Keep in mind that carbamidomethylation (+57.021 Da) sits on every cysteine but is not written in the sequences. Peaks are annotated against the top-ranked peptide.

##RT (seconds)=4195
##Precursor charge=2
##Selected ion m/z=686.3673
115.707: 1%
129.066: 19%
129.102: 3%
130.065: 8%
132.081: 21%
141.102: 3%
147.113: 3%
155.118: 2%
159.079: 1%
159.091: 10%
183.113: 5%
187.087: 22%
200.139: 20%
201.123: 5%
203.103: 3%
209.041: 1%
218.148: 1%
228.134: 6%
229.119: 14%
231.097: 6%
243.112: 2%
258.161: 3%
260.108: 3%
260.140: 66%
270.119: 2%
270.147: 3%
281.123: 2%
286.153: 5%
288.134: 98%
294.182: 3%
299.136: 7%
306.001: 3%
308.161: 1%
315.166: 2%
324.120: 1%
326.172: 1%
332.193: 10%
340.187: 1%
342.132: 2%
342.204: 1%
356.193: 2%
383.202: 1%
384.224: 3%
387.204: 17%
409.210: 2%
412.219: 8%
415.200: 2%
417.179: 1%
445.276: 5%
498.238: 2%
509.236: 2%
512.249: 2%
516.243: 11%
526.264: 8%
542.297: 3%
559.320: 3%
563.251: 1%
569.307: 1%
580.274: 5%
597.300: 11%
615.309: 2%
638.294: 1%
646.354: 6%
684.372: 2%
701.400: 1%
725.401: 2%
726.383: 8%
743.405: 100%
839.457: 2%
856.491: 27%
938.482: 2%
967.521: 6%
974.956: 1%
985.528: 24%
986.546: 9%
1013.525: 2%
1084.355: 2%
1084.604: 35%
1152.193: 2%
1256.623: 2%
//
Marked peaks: 743.405 is y7, 288.134 is b2, 260.140 is a2, 1084.604 is y10, 856.491 is y8, 985.528 is y9, 200.139 is y2-18, 387.204 is b3, 229.119 is VE internal, 597.300 is PSNLNA internal, 516.243 is b4, 332.193 is y3, 159.091 is immonium W, 726.383 is b6, 412.219 is LPSN internal, 526.264 is PSNLN internal, 299.136 is PSN internal, 967.521 is y9-18, 646.354 is y6, 228.134 is NL internal, 445.276 is y4, 201.123 is y2-17, 286.153 is WV internal, 147.113 is y1, 559.320 is y5, 129.102 is y1-18, 542.297 is y5-17, 258.161 is WV-28 internal, 315.166 is y3-17, 498.238 is b4-18, 839.457 is y8-17, 281.123 is PSN-18 internal, 415.200 is WVE internal, 725.401 is y7-18, 218.148 is y2, 340.187 is ELP internal, 342.204 is VEL internal
Assignment: TWVELPSNLNAK - confident, 99%
Chemical formula: C62H98N16O19; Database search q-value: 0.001; Protein: Aminotransferase (CD630_36640, Q181R8); Taxon: Clostridioides difficile; Observed mass: 1370.720 Da; Termini: one end was not made by the enzyme

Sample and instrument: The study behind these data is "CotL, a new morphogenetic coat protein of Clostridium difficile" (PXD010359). organism=Clostridioides difficile 630. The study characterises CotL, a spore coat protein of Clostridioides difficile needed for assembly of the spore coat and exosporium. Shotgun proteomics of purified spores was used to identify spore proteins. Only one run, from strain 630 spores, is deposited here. Proteins were digested with trypsin. MS instrument: Q Exactive HF | fragmentation: HCD.